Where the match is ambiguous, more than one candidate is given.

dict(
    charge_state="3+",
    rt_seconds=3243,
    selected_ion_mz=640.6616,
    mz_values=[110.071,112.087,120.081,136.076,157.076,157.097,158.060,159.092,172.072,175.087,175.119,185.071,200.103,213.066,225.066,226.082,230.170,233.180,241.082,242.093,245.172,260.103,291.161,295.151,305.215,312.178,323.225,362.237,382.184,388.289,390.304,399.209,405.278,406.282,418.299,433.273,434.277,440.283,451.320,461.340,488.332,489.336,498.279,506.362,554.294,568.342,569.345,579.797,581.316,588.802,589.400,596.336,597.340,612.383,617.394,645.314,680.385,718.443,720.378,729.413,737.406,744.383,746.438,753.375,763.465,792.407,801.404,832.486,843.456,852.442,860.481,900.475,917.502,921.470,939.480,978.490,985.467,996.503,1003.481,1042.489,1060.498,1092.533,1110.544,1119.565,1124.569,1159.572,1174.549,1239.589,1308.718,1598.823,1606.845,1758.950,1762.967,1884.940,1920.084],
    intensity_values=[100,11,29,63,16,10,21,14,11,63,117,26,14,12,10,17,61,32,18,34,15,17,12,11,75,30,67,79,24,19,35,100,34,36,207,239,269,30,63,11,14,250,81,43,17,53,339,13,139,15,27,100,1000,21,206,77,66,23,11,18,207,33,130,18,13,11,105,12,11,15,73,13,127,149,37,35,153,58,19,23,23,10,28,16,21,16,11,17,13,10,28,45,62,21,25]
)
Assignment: (tmtpro)-LAQENGW(ox)GVM(ox)VSHR, 0.90
Mods: a TMTpro tag on the N-terminus, oxidation on W7 and oxidation on M10
Molecular formula: C76[13C]7H131N23[15N]2O25S
Backbone bonds with an ion: 13 of 13
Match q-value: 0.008
Protein match: Gamma-enolase (Eno2, P07323)
Residues the ladder does not order: none
Fragment matches:
  489.336 b2+
  418.299 b1+
  737.406 y7-CH4SO+
  617.394 b3+
  985.467 y8-H2O+
  581.316 y5-CH4SO+
  746.438 b4+
  917.502 b6+
  175.119 y1+
  801.404 y7+
  110.071 immonium H
  399.209 y3+
  498.279 y4+
  645.314 y5+
  305.215 cleaved tag
  860.481 b5+
  680.385 y6-CH4SO+
  996.503 y9-CH4SO+
  939.480 y8-CH4SO+
  390.304 a1+
  744.383 y6+
  312.178 y2+
  1110.544 y10-CH4SO+
  589.400 a3+
  382.184 y3-NH3+
  718.443 a4+
  1042.489 y9-H2O+
  1060.498 y9+
  1003.481 y8+
  729.413 b4-NH3+
  1239.589 y11-CH4SO+
  1159.572 b8-NH3+
  159.092 immonium W
  900.475 b6-NH3+
  832.486 a5+
  112.087 immonium R-NH3
  461.340 a2+
  295.151 y2-NH3+
  1174.549 y10+
  843.456 b5-NH3+

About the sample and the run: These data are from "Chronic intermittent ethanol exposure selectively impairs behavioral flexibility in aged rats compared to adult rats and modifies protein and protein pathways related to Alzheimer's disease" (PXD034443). Taxonomy: Rattus norvegicus. The sample: material: hippocampus; time: young adult (8 weeks old at start); tmt mix: ethanol gavage and water gavage rats; fraction: 2. Digestion protease: trypsin. The mass spectrometer used for acquisition was Q Exactive HF.